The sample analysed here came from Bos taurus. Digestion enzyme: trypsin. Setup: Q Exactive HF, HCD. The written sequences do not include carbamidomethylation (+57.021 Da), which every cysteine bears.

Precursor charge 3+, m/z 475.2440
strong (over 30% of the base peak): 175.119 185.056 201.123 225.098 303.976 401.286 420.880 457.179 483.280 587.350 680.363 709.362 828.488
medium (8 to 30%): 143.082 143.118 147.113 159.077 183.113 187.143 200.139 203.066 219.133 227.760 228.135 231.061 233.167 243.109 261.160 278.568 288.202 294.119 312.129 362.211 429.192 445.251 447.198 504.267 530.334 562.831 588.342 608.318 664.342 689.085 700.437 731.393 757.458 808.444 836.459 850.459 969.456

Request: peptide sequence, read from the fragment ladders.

Given a precursor m/z of 475.2440 and a charge of 3+, the neutral mass equals 1422.710 Da.

Reading the y ions from the C-terminus, with water plus a proton (19.018) as the start:
y1 175.119: +156.101 = R
y2 288.202: +113.083 = L/I
y3 401.286: +113.084 = L/I
y4 530.334: +129.048 = E
y5 587.350: +57.016 = G
y6 700.437: +113.087 = L/I
y7 757.458: +57.021 = G
y8 828.488: +71.030 = A
The whole peptide (MH+) lies 595.23 above the last y ion, matching an unread stretch

The steps fix [gap 595.23]AGLGELLR, where a mass stands for residues that they leave open. Read L as L or I.

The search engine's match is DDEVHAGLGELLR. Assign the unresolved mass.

DDEVH weighs 595.224, for the gap of 595.23.
Whole peptide: calculated 1422.710 Da, measured 1422.710.

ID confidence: confident
Peaks accounted for:
m/z 175.119: y1
m/z 203.066: a2
m/z 228.135: internal GLG
m/z 231.061: b2
m/z 288.202: y2
m/z 401.286: y3
m/z 483.280: y9^2
m/z 530.334: y4
m/z 587.350: y5
m/z 700.437: y6
m/z 757.458: y7
m/z 828.488: y8